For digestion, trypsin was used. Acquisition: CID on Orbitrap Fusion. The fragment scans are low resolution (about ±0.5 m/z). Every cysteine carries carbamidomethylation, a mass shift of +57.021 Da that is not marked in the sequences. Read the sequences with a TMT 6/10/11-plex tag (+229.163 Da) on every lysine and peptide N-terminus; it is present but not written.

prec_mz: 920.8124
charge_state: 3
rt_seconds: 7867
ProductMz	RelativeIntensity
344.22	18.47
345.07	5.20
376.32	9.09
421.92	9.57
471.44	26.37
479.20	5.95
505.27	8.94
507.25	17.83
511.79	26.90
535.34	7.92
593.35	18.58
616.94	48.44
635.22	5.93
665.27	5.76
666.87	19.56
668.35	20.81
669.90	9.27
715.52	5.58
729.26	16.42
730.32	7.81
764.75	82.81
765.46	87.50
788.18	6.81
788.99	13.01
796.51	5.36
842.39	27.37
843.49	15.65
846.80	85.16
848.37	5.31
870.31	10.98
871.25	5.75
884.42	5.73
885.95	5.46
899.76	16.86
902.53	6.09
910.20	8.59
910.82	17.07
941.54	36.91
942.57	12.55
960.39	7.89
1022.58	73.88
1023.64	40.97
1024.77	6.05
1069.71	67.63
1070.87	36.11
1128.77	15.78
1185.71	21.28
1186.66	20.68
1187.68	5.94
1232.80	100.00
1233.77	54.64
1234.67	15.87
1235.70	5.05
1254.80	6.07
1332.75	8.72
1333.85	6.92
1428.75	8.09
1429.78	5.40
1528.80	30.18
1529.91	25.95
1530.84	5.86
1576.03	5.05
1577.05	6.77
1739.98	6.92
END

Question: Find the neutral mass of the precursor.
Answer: 2759.415 Da; that is (m/z − 1.00728) times 3.

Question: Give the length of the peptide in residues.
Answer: A total of 18 residues.

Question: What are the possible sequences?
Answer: ELQELVQYPVM[Oxidation]YPEQYEK (confident, 99%)

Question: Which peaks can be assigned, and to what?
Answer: 376.32 y1 +K, 505.27 y2 +E, 668.35 y3 +Y, 796.51 y4 +Q, 1022.58 y6 +PE, 511.79 y6^2, 1185.71 y7 +Y, 593.35 y7^2, 1332.75 y8 +M[Oxidation], 666.87 y8^2, 1528.80 y10 +PV, 764.75 y10^2, 846.80 y11^2 +Y, 910.82 y12^2 +Q, 960.39 y13^2 +V, 729.26 b4, 842.39 b5 +L, 421.92 b5^2, 941.54 b6 +V, 471.44 b6^2, 1069.71 b7 +Q, 1232.80 b8 +Y, 616.94 b8^2, 665.27 b9^2 +P, 1428.75 b10 +V, 1576.03 b11 +M[Oxidation], 870.31 b12^2 +Y, 1128.77 b16^2, 730.32 b4 M+1, 843.49 b5 M+1, 942.57 b6 M+1, 1023.64 y6 M+1, 1070.87 b7 M+1, 1233.77 b8 M+1, 1333.85 y8 M+1, 1429.78 b10 M+1, 1529.91 y10 M+1

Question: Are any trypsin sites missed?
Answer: No.

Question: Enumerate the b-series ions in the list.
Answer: b4, b5, b6, b7, b8, b9, b10, b11, b12 and b16.

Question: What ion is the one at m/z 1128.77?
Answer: m/z: 1128.77 | Ion: b16^2 | Description: the first 16 residues (ELQELVQYPVMYPEQY), charge 2+